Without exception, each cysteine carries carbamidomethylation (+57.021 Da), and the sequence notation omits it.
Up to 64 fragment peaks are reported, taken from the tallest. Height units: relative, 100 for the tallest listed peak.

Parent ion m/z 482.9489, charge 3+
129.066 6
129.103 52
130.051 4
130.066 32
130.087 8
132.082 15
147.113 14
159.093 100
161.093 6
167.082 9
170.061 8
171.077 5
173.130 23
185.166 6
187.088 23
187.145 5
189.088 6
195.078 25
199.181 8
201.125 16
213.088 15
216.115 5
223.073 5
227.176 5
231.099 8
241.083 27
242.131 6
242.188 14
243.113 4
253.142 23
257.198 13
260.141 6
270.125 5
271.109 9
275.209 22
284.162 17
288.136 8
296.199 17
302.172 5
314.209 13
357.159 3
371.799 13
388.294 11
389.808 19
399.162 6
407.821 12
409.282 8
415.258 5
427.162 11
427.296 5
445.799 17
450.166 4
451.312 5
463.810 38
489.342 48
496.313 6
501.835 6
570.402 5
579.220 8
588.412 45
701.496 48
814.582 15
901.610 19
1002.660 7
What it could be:
  EEWTSLLVTIKK - near certain
Mods: none | Calculated monoisotopic mass: 1445.8130 Da | Mass error: +8.2 ppm | Intensity explained: 65% | Source protein: GATOR1 complex protein DEPDC5 (DEPDC5, O75140) | Position in protein: 265-276 | Observed mass: 1445.825 Da | Order taken from the database: E1-W3
Fragment matches: [(147.113, "y1"), (275.209, "y2"), (388.294, "y3"), (489.342, "y4"), (588.412, "y5"), (701.496, "y6"), (814.582, "y7"), (901.610, "y8"), (451.312, "y8++"), (1002.660, "y9"), (501.835, "y9++"), (129.103, "y1-H2O"), (130.087, "y1-NH3"), (257.198, "y2-H2O"), (570.402, "y5-H2O"), (241.083, "b2-H2O"), (427.162, "b3-H2O"), (231.099, "a2"), (161.093, "internal-TS-CO"), (171.077, "internal-TS-H2O"), (173.130, "internal-SL-CO"), (189.088, "internal-TS"), (199.181, "internal-LL-CO"), (201.125, "internal-SL"), (227.176, "internal-LL"), (242.188, "internal-IK"), (260.141, "internal-WT-CO"), (270.125, "internal-WT-H2O"), (284.162, "internal-TSL-H2O"), (288.136, "internal-WT"), (296.199, "internal-SLL-H2O"), (302.172, "internal-TSL"), (314.209, "internal-SLL"), (415.258, "internal-TSLL"), (427.296, "internal-LLVT"), (159.093, "immonium W")]

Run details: The sample originates from Homo sapiens. The protease here was trypsin. Ions fragmented via HCD.